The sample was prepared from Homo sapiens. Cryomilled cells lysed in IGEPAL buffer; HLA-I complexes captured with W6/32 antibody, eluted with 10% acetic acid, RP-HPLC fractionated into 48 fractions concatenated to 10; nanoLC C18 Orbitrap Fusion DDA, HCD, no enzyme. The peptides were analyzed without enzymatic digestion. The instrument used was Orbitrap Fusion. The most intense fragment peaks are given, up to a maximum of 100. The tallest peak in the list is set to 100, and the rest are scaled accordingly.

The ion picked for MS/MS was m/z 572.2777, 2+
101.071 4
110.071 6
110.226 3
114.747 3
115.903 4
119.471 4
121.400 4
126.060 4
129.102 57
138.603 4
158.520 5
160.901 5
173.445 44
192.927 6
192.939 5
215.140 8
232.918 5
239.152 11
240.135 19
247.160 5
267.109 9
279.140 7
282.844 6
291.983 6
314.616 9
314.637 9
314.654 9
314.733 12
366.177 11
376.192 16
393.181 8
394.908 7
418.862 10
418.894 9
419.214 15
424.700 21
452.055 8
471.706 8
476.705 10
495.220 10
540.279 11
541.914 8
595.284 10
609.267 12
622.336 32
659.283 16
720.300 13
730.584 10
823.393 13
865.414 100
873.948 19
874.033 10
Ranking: {"KQVEHENM[Oxidation]L": "99%"}
Mods: oxidation on M8; Chemical formula: C47H78N14O17S; Intensity explained: 46%; Bonds covered: 4 of 8; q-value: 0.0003; Protein's organism: Homo sapiens; Precursor neutral mass: 1142.541 Da; Stretches of unproven order: K1-E4, M8-L9
Peak assignments:
101.07  Imm-Q
110.07  Imm-H
215.14  y2-CH4SO
239.15  b2-H2O
240.14  b2-NH3
279.14  y2
366.18  int VEH
376.19  b6++
393.18  y3
424.70  b7-NH3++
495.22  int VEHE
540.28  prec-CH4SO++
595.28  y5-CH4SO
622.34  b5
659.28  y5
823.39  y7-CH4SO
865.41  b7